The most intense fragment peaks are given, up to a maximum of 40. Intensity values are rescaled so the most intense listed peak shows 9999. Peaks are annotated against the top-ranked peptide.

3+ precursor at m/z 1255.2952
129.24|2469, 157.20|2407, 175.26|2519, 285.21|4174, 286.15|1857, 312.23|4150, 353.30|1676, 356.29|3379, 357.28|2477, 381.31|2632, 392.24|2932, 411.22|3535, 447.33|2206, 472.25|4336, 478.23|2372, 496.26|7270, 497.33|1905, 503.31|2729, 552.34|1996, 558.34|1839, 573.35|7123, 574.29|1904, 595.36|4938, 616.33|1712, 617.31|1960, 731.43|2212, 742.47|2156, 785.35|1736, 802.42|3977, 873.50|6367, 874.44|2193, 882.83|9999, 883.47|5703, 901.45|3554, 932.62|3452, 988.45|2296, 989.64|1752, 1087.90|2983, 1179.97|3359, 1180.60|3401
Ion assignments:
mz,ion
175.26,y1
472.25,y4
573.35,y5
873.50,y8
988.45,y9
552.34,y10^2
742.47,y14^2
932.62,y18^2
1179.97,y23^2
285.21,b3
356.29,b4
503.31,b5
616.33,b6
731.43,b7
802.42,b8
901.45,b9
785.35,b8-17
129.24,a2
157.20,b2 or y1-18
1087.90,y21^2 or y31^3
574.29,y5+i
874.44,y8+i
989.64,y9+i
Ranked matches:
#1 GVQAM(ox)LDAVIDYLPSPVDVPAIN(-nh3)GILDDGKDTPAER (70%)

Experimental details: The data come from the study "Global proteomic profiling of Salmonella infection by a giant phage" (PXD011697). Sample conditions: organism: Salmonella enterica serovar Typhimurium; material: cells; medium: M9CA medium with glucose. Cleavage enzyme: trypsin. Source instrument: Orbitrap Fusion Lumos. Fragments were measured at unit resolution, so match them within 0.5 m/z.